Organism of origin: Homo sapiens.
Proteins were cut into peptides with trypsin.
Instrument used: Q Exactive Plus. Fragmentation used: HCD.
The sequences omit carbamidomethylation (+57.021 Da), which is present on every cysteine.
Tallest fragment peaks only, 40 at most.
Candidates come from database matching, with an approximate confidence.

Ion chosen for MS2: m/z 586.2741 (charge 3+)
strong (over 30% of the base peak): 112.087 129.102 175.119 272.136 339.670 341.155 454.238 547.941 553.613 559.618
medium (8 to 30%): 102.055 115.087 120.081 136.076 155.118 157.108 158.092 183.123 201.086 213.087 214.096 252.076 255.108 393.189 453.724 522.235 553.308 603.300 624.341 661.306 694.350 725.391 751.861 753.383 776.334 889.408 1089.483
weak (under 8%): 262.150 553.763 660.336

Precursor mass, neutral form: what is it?
That works out to 1755.800 Da: (m/z − 1.00728) × 3.

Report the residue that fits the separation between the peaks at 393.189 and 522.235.
With a residue mass of 129.043, glutamate (E) matches the gap of 129.046.

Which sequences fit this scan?
RDS(+79.97)IVAELDREMSR
Certainty: near certain, 99%

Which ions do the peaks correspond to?
553.613,p-H3PO4(3+)
175.119,y1
339.670,y5(2+)
272.136,b2
454.238,b4-H3PO4
341.155,b3-H3PO4
112.087,imm R-NH3
102.055,imm E
453.724,y7(2+)
776.334,y6-NH3
158.092,y1-NH3
522.235,y4
751.861,y13-H3PO4(2+)
694.350,y12-H3PO4(2+)
255.108,b2-NH3
553.308,b5-H3PO4
393.189,y3
157.108,y1-H2O
753.383,b7-H3PO4
603.300,y10(2+)
1089.483,y9-NH3
889.408,y7-NH3
661.306,y5-NH3
201.086,AE internal
624.341,b6-H3PO4
262.150,y2
553.763,y9(2+)

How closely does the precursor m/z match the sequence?
The theoretical value, m/z 586.2731, yields a relative error of +1.7 ppm.

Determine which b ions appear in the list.
b2.

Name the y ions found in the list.
y1, y2, y3, y4, y5, y7, y9 and y10.